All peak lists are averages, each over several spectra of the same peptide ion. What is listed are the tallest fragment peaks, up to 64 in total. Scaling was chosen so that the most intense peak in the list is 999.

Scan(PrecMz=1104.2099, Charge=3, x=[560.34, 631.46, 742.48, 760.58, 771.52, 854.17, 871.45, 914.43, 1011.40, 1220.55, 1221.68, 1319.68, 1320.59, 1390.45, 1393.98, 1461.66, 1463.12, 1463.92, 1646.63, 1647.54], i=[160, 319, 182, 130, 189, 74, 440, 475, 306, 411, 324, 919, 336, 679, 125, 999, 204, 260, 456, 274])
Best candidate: [+229.1629]-LNDLWAYDVAAGQWEQLPPPGEAC[+57.0215]QPR
Posterior probability: 90%
Other possibilities: -
Modified residues: a TMT 6/10/11-plex tag on the N-terminus and carbamidomethylation on C24 | Molecular formula: C146[13C]4H221N38[15N]O44S | Theoretical neutral mass: 3309.6080 Da | Residues whose order the peaks leave open: L1-W5, A6-V9, G12-Q13, W14-P18, P20-E22, C24-R27
Peak labels: y4 at 560.34; y5 at 631.46; y6-H2O at 742.48; b5-NH3 at 854.17; b5 at 871.45; y8 at 914.43; y9 at 1011.40; b8 or y22 2+ at 1220.55; b9 at 1319.68; b9 M+1 at 1320.59; b10 at 1390.45; b11 at 1461.66; b13 at 1646.63; b13 M+1 at 1647.54

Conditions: The sample material stems from Zea mays. These are CID spectra. Fragment masses are of low resolution, good to about 0.5 m/z.